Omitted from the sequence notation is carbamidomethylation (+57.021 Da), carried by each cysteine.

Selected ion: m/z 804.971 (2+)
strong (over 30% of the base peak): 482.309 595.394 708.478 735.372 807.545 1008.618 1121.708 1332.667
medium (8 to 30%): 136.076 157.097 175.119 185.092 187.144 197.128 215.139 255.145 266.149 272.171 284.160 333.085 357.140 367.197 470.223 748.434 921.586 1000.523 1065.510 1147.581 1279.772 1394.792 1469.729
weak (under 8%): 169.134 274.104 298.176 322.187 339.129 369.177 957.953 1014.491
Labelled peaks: y1 at 175.119, y2 at 272.171, y4 at 482.309, y5 at 595.394, y6 at 708.478, y7 at 807.545, y8 at 921.586, y9 at 1008.618, y10 at 1121.708, y12 at 1279.772, y13 at 1394.792, y14^2 at 748.434, b2 at 215.139, y2-17 at 255.145, b2-18 at 197.128, b4-18 at 369.177, b5-18 at 470.223, a2 at 187.144, int TDG at 274.104
Sequences that fit: {"LTDGTLSNVLLPLPR": 0.99}
Share of listed intensity explained: 68%; Protein match: 5'-AMP-activated protein kinase subunit gamma-2 prkag (KK1_004359, A0A151STI0); Protein positions: 134-148; Organism: Cajanus cajan; Observed mass: 1607.927 Da
Probable co-eluting peptide: SPVTICGDIHGQFHDLAELFR, charge 3, m/z 804.73; its peaks: b2 at 185.092, b3 at 284.160, y2 at 322.187, y8 at 1000.523, y9 at 1147.581, y11 at 1332.667, y12 at 1469.729

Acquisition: The biological source of the sample is Cajanus cajan. Leaf protein extraction, FASP digestion with trypsin, C18 stage-tip cleanup, LC-MS/MS on Q Exactive HF. Sample conditions: material: leaf. The protein sample was treated with trypsin for digestion. The mass spectrometer used for acquisition was Q Exactive HF.